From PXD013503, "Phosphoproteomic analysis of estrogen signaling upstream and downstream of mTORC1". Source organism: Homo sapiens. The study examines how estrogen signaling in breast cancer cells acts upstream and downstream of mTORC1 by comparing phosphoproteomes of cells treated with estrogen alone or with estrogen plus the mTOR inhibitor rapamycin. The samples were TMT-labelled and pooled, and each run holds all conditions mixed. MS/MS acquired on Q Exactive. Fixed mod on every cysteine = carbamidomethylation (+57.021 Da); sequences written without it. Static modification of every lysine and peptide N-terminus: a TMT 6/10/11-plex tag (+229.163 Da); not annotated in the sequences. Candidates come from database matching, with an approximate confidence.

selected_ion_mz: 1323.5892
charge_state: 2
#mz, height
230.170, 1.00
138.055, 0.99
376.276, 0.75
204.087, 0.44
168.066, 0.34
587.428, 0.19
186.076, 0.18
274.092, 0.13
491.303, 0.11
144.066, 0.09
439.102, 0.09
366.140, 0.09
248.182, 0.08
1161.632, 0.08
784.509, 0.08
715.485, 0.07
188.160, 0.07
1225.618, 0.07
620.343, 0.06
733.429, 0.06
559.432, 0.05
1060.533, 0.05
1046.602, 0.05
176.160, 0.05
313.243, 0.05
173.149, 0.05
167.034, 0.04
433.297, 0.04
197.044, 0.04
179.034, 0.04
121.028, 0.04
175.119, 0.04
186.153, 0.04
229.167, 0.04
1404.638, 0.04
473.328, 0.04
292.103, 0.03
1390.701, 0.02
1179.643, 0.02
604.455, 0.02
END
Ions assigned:
376.276	y1
491.303	y2
620.343	y3
733.429	y4
587.428	b1
715.485	b2
1060.533	y7-H3PO4
1404.638	y10-H3PO4
784.509	b3-H3PO4
1046.602	b5-H3PO4
1161.632	b6-H3PO4
1390.701	b8-H3PO4
559.432	a1
230.170	cleaved tag
First choice: KQS[+79.9663]FDDNDS[+79.9663]EELEDK, 0.99
PTMs: phosphorylation on S3 and phosphorylation on S9
Molecular formula: C97[13C]12H173N22[15N]3O46P2
Calculated mass: 2645.1755 Da
Stretches of unproven order: S3-E11